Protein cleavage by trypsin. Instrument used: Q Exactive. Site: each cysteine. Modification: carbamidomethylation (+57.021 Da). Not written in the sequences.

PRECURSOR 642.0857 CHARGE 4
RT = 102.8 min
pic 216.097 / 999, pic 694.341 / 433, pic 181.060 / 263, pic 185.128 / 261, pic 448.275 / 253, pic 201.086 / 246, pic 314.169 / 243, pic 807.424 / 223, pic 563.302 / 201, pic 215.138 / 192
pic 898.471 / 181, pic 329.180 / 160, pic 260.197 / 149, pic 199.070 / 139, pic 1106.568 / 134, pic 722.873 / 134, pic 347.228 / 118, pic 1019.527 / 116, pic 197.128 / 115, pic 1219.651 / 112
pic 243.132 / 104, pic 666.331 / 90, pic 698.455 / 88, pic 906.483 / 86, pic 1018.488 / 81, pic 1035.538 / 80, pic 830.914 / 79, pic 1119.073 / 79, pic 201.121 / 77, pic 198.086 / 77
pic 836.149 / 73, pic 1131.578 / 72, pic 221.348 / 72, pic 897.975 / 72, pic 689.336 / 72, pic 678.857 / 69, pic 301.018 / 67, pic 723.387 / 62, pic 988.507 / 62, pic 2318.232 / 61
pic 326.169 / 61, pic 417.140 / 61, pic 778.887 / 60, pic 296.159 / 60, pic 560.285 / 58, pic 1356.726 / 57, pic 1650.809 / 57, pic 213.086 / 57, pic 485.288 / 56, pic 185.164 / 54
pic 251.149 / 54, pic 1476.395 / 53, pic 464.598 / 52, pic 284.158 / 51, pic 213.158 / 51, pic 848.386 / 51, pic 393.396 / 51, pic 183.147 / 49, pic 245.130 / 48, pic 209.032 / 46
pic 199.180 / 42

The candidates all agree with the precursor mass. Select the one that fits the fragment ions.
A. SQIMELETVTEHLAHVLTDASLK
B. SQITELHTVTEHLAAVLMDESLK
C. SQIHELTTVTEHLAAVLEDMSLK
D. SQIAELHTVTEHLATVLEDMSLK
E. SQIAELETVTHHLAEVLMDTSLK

It is E, SQIAELETVTHHLAEVLMDTSLK.

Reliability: 0.99
Assigned peaks:
mz,ion
216.097,b2
694.341,y6
185.128,internal-IA
448.275,y4
201.086,internal-AE
314.169,internal-IAE
807.424,y7
563.302,y5
215.138,internal-EL-CO
329.180,b3
260.197,y2
199.070,b2-NH3
1106.568,y10
347.228,y3
1219.651,y11
243.132,internal-EL
906.483,y8
1035.538,y9
1119.073,y20++
201.121,internal-TV
198.086,b2-H2O
897.975,y16++
678.857,y12++
296.159,internal-IAE-H2O
1356.726,y12
185.164,internal-VL-CO
251.149,internal-HL
213.158,internal-VL
245.130,internal-LM